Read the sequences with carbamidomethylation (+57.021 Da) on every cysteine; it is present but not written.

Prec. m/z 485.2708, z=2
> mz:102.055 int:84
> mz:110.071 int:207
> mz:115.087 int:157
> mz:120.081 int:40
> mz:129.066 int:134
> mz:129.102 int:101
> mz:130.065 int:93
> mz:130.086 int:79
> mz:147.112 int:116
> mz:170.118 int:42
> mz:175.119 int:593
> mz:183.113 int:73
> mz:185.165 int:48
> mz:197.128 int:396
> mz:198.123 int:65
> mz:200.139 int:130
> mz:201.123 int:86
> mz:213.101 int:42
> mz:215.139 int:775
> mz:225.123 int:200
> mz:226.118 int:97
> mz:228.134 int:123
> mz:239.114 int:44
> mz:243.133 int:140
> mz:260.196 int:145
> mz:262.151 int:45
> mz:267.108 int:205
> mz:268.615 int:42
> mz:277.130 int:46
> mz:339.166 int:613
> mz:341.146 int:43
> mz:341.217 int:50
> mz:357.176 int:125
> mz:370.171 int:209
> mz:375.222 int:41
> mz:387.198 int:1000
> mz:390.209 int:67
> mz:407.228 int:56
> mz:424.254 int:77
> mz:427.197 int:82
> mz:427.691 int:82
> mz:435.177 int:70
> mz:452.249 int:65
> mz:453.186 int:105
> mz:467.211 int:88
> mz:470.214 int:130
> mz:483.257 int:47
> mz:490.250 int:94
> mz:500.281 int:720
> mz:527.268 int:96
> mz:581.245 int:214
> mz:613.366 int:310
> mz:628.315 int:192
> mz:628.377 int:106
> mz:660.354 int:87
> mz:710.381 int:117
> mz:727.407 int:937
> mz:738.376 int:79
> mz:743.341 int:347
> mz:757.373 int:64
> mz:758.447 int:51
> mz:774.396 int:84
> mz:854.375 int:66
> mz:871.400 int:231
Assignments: a1 at 102.055, y1 at 175.119, internal IN-CO at 200.139, a2 at 215.139, b2-H2O at 225.123, internal IN at 228.134, b2 at 243.133, b3-H2O at 339.166, internal INL at 341.217, b3 at 357.176, y3-NH3 at 370.171, y3 at 387.198, b4-H2O at 452.249, y4-NH3 at 483.257, y4 at 500.281, y5 at 613.366, y6-NH3 at 710.381, y6 at 727.407
Proposed peptides:
  EINLLPDR, probability 99%
Mods: none; Theoretical neutral mass: 968.5291 Da; Precursor mass error: -2.1 ppm; Share of listed intensity explained: 56%; Source protein: [Pyruvate dehydrogenase (acetyl-transferring)] kinase isozyme 2, mitochondrial (PDK2, Q15119); Residues: 67-74; Species: Homo sapiens; Measured neutral mass: 968.527 Da; Stretches of unproven order: E1-I2, P6-D7

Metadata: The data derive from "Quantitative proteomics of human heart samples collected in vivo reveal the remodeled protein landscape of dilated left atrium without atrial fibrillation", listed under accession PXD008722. Sampled organism(s): Homo sapiens. Conditions of this sample: material: right atrium biopsy; clinical group: mitral valve regurgitation; fraction: 3. The digestion used trypsin. How were the spectra acquired? On Q Exactive, using HCD.